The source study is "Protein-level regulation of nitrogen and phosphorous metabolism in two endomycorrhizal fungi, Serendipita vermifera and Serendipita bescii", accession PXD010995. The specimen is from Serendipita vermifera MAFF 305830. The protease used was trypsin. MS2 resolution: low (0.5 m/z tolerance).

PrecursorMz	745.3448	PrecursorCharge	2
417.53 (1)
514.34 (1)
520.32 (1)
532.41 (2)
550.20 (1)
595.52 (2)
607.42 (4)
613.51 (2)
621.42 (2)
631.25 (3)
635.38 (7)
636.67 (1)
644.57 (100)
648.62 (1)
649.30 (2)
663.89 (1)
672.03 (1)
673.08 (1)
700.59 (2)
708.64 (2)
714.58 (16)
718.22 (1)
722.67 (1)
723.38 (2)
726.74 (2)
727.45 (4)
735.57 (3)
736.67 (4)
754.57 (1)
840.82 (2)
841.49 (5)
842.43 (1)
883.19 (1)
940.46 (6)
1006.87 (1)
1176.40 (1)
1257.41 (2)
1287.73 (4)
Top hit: TTPSYVSFSDTER (confidence 0.99)
Modified residues: none | Precursor error: +1.2 ppm | Explained intensity: 66% | Bonds covered: 4 of 12 | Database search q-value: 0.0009 | Protein's organism: Serendipita vermifera
Annotation: {"b5-H2O+": 532.41, "y5+": 607.42, "b6-H2O+": 631.25, "y11-H2O++": 635.38, "y11++": 644.57, "y7+": 841.49, "y7+ isotope": 842.43, "y8+": 940.46}